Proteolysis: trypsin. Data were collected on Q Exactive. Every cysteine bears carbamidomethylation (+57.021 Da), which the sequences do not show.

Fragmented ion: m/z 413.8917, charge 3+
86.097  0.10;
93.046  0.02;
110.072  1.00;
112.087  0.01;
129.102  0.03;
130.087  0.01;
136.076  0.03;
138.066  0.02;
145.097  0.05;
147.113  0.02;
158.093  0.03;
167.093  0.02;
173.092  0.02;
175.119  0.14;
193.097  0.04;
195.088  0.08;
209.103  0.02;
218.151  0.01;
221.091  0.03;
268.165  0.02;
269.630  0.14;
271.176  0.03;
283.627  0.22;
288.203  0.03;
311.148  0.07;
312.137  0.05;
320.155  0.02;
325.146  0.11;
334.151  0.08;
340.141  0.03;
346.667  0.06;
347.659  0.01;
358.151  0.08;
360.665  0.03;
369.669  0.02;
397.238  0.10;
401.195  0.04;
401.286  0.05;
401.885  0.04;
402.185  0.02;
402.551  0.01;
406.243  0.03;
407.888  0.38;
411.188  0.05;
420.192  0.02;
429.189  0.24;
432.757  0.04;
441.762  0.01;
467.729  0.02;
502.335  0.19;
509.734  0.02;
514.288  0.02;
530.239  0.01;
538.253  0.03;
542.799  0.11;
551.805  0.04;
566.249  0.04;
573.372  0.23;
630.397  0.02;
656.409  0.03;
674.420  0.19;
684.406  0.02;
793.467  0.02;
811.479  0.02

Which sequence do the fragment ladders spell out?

The precursor has m/z 413.8917 and charge 3+, which gives a neutral mass of 1238.653 Da.

Starting from water plus a proton (19.018), the y series reads from the C-terminus:
y1 175.119: +156.101 = R
y2 288.203: +113.084 = L/I
y3 401.286: +113.083 = L/I
y4 502.335: +101.049 = T
y5 573.372: +71.037 = A
y6 674.420: +101.048 = T
y7 811.479: +137.059 = H
Step from the final y ion to the whole peptide (MH+): 428.18 = a gap of unknown composition

Start at 1.007 (a proton) and follow the b series from the N-terminus:
b2 195.088: +194.081 = perhaps G + H (order unknown)
b3 358.151: +163.063 = Y
b4 429.189: +71.038 = A
b5 566.249: +137.060 = H

From these steps alone: (194.081 Da)YAHTATLLR. Leu and Ile weigh the same, so both are written L.

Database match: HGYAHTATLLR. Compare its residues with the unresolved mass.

The gap of 194.081 is HG, calculated 194.080.
Calculated mass 1238.652 Da; observed 1238.653 Da.

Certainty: 0.99
Ions assigned:
86.097 → Imm-L/I
110.072 → Imm-H
112.087 → Imm-R-NH3
136.076 → Imm-Y
145.097 → int(TA-CO)
158.093 → y1-NH3+
167.093 → a2+
173.092 → int(TA)
175.119 → y1+
193.097 → int(GY-CO)
195.088 → b2+
209.103 → int(AH)
221.091 → int(GY)
271.176 → y2-NH3+
283.627 → b5++
288.203 → y2+
325.146 → b6-H2O++
334.151 → b6++
340.141 → b3-H2O+
358.151 → b3+
360.665 → b7-H2O++
369.669 → b7++
397.238 → y7-H2O++
401.195 → a4+
401.286 → y3+
406.243 → y7++
407.888 → precursor-H2O+++
420.192 → b8++
429.189 → b4+
432.757 → y8-H2O++
441.762 → y8++
467.729 → b9-H2O++
502.335 → y4+
514.288 → y9-H2O++
538.253 → a5+
542.799 → y10-H2O++
551.805 → y10++
566.249 → b5+
573.372 → y5+
656.409 → y6-H2O+
674.420 → y6+
793.467 → y7-H2O+
811.479 → y7+